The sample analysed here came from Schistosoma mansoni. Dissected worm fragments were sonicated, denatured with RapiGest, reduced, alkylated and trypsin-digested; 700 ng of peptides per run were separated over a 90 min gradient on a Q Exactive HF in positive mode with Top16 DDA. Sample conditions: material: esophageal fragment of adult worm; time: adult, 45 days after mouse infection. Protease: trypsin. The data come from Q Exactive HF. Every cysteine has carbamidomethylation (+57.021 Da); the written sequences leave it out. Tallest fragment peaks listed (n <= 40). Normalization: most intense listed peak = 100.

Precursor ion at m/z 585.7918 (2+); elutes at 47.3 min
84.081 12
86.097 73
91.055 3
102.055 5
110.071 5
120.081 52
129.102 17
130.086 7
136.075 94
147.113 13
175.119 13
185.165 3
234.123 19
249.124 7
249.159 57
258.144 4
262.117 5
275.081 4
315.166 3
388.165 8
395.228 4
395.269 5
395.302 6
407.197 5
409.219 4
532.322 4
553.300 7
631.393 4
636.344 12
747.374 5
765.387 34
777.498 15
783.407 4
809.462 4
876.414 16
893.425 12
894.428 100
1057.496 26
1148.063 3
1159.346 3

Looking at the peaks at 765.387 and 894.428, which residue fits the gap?
The spacing of 129.041 matches glutamate (E), whose residue mass is 129.043.

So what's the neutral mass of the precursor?
1169.569 Da, obtained as 2 × (m/z − 1.00728).

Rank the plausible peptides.
LYEENLSFR
Estimated confidence: confident, 99%

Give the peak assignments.
894.428: y7; 136.075: imm(Y); 86.097: imm(L/I); 249.159: a2; 120.081: imm(F); 765.387: y6; 1057.496: y8; 876.414: y7-18; 175.119: y1; 636.344: y5; 102.055: imm(E); 747.374: y6-18; 409.219: y3; 315.166: internal-NLS